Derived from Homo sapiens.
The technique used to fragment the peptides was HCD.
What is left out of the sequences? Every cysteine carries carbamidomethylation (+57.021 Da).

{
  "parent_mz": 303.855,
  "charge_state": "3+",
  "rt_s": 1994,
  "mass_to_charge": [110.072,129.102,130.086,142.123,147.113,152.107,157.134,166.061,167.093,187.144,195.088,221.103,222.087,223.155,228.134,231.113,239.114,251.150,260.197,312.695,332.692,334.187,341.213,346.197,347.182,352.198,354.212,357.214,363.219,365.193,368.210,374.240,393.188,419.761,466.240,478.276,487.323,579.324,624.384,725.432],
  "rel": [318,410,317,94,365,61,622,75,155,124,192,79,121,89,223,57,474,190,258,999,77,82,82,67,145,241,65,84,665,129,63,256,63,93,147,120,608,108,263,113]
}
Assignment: ALTHLNLK 99%
Modified residues: none
Elemental formula: C41H72N12O11
Monoisotopic mass: 908.5444 Da
Matched intensity: 83%
Matched peaks:
y1: 147.11
y2: 260.20
y3: 374.24
y4: 487.32
y5: 624.38
y5(2+): 312.70
y6: 725.43
y6(2+): 363.22
y7(2+): 419.76
y1-H2O: 129.10
y1-NH3: 130.09
y3-NH3: 357.21
y6-H2O(2+): 354.21
a2: 157.13
internal-TH-H2O: 221.10
internal-HL-CO: 223.16
internal-LN: 228.13
internal-TH: 239.11
internal-HL: 251.15
internal-LTH-H2O: 334.19
internal-LTH: 352.20
internal-HLN: 365.19
internal-THLN: 466.24
internal-HLNL: 478.28
immonium H: 110.07